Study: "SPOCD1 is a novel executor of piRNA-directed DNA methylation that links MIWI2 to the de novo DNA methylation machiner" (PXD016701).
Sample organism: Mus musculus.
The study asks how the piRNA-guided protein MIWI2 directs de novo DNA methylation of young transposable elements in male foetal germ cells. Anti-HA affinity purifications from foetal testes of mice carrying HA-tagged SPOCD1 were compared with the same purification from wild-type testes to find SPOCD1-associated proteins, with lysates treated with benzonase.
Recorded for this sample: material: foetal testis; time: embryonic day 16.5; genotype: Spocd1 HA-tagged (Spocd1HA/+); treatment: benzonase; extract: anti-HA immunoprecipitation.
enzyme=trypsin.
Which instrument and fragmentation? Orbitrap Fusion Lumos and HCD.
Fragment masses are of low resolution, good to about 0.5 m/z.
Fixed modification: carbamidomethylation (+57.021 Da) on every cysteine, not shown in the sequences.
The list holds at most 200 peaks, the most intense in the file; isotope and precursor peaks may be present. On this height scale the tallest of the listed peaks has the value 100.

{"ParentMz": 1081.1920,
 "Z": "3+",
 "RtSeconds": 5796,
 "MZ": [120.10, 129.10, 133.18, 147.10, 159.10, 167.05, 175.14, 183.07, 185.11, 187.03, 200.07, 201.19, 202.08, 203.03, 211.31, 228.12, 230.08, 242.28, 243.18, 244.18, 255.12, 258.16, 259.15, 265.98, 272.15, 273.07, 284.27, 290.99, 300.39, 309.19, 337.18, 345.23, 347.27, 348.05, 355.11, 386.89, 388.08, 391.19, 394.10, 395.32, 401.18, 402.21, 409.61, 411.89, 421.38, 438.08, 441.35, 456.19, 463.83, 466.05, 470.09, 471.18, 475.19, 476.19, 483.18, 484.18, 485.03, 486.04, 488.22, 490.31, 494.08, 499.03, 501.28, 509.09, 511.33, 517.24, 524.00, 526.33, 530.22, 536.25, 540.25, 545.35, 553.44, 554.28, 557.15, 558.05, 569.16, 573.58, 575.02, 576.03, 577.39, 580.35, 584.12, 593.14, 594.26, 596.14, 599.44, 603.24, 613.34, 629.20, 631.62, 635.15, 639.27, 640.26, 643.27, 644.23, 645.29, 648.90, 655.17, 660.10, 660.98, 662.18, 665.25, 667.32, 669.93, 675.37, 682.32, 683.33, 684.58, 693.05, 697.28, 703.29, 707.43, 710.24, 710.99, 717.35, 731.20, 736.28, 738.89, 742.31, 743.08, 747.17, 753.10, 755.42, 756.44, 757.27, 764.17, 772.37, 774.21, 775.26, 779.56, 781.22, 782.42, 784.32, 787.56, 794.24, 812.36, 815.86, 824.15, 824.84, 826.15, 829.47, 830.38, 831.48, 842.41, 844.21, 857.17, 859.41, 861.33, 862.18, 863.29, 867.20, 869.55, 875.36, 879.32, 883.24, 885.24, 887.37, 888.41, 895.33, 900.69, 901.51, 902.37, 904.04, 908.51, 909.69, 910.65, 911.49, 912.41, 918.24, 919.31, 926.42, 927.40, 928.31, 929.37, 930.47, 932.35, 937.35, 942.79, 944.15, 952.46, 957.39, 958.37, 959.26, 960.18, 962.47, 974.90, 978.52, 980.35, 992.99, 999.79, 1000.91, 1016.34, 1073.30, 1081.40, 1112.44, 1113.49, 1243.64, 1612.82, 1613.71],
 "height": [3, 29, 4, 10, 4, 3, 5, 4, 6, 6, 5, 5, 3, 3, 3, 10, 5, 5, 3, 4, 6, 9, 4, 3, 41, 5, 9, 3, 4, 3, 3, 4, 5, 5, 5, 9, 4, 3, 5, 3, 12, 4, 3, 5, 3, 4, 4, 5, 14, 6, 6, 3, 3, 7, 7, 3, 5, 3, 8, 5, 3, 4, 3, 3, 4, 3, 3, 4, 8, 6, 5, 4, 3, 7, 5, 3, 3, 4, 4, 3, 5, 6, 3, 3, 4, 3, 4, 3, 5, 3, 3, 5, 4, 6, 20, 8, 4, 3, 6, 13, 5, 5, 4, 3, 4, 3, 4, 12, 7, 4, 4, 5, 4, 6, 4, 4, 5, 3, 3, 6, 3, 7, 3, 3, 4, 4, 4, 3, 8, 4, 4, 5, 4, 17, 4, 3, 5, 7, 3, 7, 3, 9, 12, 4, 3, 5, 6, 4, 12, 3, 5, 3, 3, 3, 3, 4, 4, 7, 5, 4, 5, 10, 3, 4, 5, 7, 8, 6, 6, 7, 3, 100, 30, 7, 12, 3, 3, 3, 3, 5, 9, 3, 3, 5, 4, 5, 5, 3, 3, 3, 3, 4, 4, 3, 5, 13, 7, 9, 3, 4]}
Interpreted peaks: {"120.10": "imm F", "175.14": "y1", "228.12": "b2", "272.15": "y2", "401.18": "y3", "402.21": "y3 iso1", "463.83": "y8^2", "483.18": "b5", "530.22": "y4", "639.27": "b7", "643.27": "y5", "644.23": "y5 iso1", "829.47": "y7", "910.65": "b10", "926.42": "y8", "927.40": "y8 iso1", "1112.44": "y10", "1113.49": "y10 iso1", "1243.64": "b13"}
Candidate sequences:
1. VKPGTVGAAEFVSPCETGDNIGEPSVLEEPR - 99%
PTMs: only the fixed ones
Molecular formula: C139H221N37O50S
Calculated mass: 3240.5609 Da
Mass error: -2.1 ppm
Bonds covered: 13 of 30
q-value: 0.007
Cleavage: one end was not made by the enzyme
Order not fixed by the main ion series: V1-K2, P3-T5, V6-G7, A8-E10, F11-S13, P14-I21, G22-E23, S25-V26